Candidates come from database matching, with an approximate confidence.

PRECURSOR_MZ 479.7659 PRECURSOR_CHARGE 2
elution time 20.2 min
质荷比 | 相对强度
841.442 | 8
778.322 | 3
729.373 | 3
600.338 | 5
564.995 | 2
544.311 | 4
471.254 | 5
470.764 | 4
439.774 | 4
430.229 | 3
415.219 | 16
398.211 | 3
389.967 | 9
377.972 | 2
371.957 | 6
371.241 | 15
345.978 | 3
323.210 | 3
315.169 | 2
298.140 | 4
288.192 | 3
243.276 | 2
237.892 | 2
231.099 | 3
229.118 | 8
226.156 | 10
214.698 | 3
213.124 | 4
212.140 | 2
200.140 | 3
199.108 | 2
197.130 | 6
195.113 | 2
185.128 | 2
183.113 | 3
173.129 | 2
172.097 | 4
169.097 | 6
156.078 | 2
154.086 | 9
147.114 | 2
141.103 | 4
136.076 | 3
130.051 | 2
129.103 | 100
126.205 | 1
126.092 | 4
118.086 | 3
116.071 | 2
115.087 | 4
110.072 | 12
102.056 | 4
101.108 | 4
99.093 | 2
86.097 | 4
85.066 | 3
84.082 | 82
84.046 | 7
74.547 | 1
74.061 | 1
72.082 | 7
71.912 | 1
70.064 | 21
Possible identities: {"KTEGKPAEV": "very strong, 98%"}
PTMs: none | Theoretical neutral mass: 957.5131 Da | Precursor error: +4.3 ppm | Backbone bonds with an ion: 4 of 8 | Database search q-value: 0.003 | Protein: Microtubule-associated protein 4 (MAP4, P27816) | Protein's organism: Homo sapiens | Observed mass: 957.517 Da
Peaks accounted for: 84.082 immonium K-17, 70.064 immonium P, 415.219 y4, 841.442 b8, 229.118 y2-18, 72.082 immonium V, 84.046 immonium E-18, 600.338 y6, 471.254 p-17^2, 298.140 internal PAE, 213.124 b2-17, 101.108 a1, 544.311 b5, 470.764 p-18^2, 102.056 immonium E, 729.373 y7, 118.086 y1, 212.140 b2-18, 315.169 internal EGK, 74.061 immonium T

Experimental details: Species: Homo sapiens. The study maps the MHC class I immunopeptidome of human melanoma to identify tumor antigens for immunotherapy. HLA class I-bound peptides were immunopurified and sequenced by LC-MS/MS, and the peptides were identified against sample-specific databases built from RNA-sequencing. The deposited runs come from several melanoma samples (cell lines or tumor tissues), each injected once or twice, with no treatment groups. Sample details: extract: MHC class I immunoprecipitated peptides. A protease was not used on the sample before the peptides were measured. Acquisition was done on orbitrap.